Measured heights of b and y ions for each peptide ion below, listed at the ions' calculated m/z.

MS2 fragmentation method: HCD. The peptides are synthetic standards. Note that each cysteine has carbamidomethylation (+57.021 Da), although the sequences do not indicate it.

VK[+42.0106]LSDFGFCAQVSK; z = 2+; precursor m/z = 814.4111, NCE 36
147.113 (4%)[y1] 234.145 (18%)[y2] 270.181 (100%)[b2] 333.213 (11%)[y3] 383.265 (12%)[b3] 461.272 (11%)[y4] 532.309 (14%)[y5] 692.340 (15%)[y6] 839.408 (7%)[y7] 896.429 (18%)[y8]
1043.498 (15%)[y9] 1158.525 (7%)[y10] 1245.557 (21%)[y11] 1358.641 (16%)[y12]

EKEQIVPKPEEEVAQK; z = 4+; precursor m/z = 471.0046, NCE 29
147.113 (29%)[y1] 258.145 (12%)[b2] 275.171 (4%)[y2] 314.669 (4%)[b5^2] 346.208 (19%)[y3] 385.540 (6%)[y10^3] 387.187 (2%)[b3] 418.563 (1%)[y11^3] 445.277 (15%)[y4] 465.232 (35%)[y8^2]
515.246 (16%)[b4] 525.303 (7%)[b9^2] 529.280 (16%)[y9^2] 574.320 (7%)[y5] 577.806 (100%)[y10^2] 584.656 (5%)[y15^3] 627.340 (17%)[y11^2] 628.330 (29%)[b5] 703.362 (4%)[y6] 727.398 (2%)[b6]
929.457 (78%)[y8] 1057.552 (2%)[y9]

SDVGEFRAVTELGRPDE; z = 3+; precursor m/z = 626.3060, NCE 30
148.060 (7%)[y1] 203.066 (23%)[b2] 263.087 (2%)[y2] 302.135 (7%)[b3] 343.677 (1%)[y6^2] 359.156 (2%)[b4] 360.140 (5%)[y3] 396.188 (1%)[b7^2] 431.706 (2%)[b8^2] 458.722 (1%)[y8^2]
481.241 (1%)[b9^2] 516.241 (1%)[y4] 573.263 (22%)[y5] 621.826 (5%)[y11^2] 686.347 (16%)[y6] 695.360 (23%)[y12^2] 759.389 (3%)[b14^2] 759.881 (12%)[y13^2] 788.392 (100%)[y14^2] 815.389 (8%)[y7]
837.926 (39%)[y15^2] 862.405 (6%)[b8] 865.429 (3%)[b16^2] 895.439 (5%)[y16^2] 916.437 (12%)[y8] 961.474 (4%)[b9] 1062.521 (1%)[b10] 1086.543 (1%)[y10] 1191.564 (3%)[b11]

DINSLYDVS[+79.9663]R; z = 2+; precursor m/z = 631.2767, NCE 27
175.119 (14%)[y1] 229.118 (57%)[b2] 342.117 (8%)[y2] 343.161 (35%)[b3] 430.193 (36%)[b4] 441.186 (5%)[y3] 517.221 (8%)[y8^2] 543.277 (9%)[b5] 556.213 (18%)[y4] 719.276 (100%)[y5]
832.360 (39%)[y6] 919.392 (48%)[y7] 1033.435 (67%)[y8]

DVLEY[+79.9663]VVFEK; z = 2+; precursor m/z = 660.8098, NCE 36
147.113 (40%)[y1] 215.103 (90%)[b2] 276.155 (29%)[y2] 328.187 (10%)[b3] 423.224 (100%)[y3] 457.229 (3%)[b4] 522.292 (42%)[y4] 553.762 (12%)[y8^2] 621.361 (19%)[y5] 700.259 (5%)[b5]
799.327 (3%)[b6] 864.390 (69%)[y6] 993.433 (63%)[y7] 1106.517 (35%)[y8]

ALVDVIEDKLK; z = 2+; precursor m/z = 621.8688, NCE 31
147.113 (23%)[y1] 185.128 (100%)[b2] 260.197 (7%)[y2] 284.197 (17%)[b3] 373.226 (1%)[y6^2] 388.292 (14%)[y3] 399.224 (35%)[b4] 422.761 (10%)[y7^2] 480.274 (13%)[y8^2] 498.292 (15%)[b5]
503.319 (12%)[y4] 529.808 (64%)[y9^2] 586.350 (15%)[y10^2] 611.376 (3%)[b6] 632.361 (33%)[y5] 745.445 (65%)[y6] 844.514 (33%)[y7] 959.541 (92%)[y8] 1058.609 (59%)[y9] 1096.625 (5%)[b10]